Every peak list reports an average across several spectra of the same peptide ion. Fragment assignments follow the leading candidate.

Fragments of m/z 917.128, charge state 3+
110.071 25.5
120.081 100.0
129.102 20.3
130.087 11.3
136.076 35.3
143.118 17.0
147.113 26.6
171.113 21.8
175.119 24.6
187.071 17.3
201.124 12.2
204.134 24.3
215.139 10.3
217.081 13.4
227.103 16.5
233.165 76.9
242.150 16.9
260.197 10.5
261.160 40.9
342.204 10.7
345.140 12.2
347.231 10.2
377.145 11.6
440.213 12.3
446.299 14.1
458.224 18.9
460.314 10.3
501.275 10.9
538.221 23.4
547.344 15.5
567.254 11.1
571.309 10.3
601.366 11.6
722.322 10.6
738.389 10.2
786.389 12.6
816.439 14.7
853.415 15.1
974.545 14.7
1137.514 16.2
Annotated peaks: 136.076 -> imm(Y), 147.113 -> y1, 110.071 -> imm(H), 204.134 -> y2, 538.221 -> b10++, 129.102 -> y1-H2O, 187.071 -> b2, 816.439 -> y8, 130.087 -> y1-NH3, 567.254 -> b6, 722.322 -> b14++
Best candidate: GEATAHLIEDIPTGIYTIPEISSVGK, carrying a potassium ion in place of a proton (+37.956 Da) at an undetermined site 90%

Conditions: Sample species: Escherichia coli. Dissociation method: HCD.